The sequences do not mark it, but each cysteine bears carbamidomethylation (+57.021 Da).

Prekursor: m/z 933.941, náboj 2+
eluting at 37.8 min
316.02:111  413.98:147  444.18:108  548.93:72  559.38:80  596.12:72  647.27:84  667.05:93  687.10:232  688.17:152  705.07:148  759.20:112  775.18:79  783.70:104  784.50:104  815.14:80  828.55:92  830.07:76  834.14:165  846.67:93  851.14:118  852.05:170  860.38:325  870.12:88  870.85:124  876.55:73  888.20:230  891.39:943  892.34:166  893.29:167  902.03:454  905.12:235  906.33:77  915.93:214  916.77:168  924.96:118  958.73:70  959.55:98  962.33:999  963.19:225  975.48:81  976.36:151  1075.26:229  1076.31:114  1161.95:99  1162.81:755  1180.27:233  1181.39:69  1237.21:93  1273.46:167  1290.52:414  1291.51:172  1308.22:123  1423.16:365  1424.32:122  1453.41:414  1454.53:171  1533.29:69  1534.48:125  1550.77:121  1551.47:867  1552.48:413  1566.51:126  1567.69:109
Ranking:
1) WNLYQSIAGM[+15.9949]GADKPAE	98%
Elemental formula: C82H123N21O27S
Calculated monoisotopic mass: 1865.8618 Da
Share of listed intensity explained: 68%
Backbone bonds with an ion: 14 of 16
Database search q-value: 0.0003
Protein match: Pyruvate flavodoxin/ferredoxin oxidoreductase domain protein (Amuc_0799, B2UQ98)
Location: 1176-1192
Stretches of unproven order: W1-N2, P15-A16
Interpreted peaks: 316.02 = y3 | 413.98 = b3 | 444.18 = y4 | 548.93 = a4 | 687.10 = y7 or b5-H2O | 705.07 = b5 | 775.18 = b6-NH3 | 783.70 = y15++ | 834.14 = y8 | 860.38 = b16++ | 888.20 = b7-NH3 | 891.39 = y9 | 892.34 = y9 M+1 | 905.12 = b7 | 924.96 = prec-H2O++ | 962.33 = y10 | 963.19 = y10 M+1 | 976.36 = b8 | 1075.26 = y11 | 1076.31 = y11 M+1 | 1180.27 = b10 | 1181.39 = b10 M+1 | 1237.21 = b11 | 1290.52 = y13 | 1291.51 = y13 M+1 | 1308.22 = b12 | 1423.16 = b13 | 1424.32 = b13 M+1 | 1453.41 = y14 | 1454.53 = y14 M+1 | 1533.29 = b14-H2O | 1534.48 = b14-NH3 | 1551.47 = b14 | 1552.48 = b14 M+1 | 1566.51 = y15 | 1567.69 = y15 M+1

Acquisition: The sample under study is from Akkermansia muciniphila ATCC BAA-835. Sample details: strain: Muc T (ATCC BAA-835); material: cells; genotype: wild type; medium: basal medium with 0.5% purified mucin; time: 15 h. Digested with trypsin. Which instrument and fragmentation? LTQ Orbitrap and CID. Fragment tolerance: 0.5 m/z.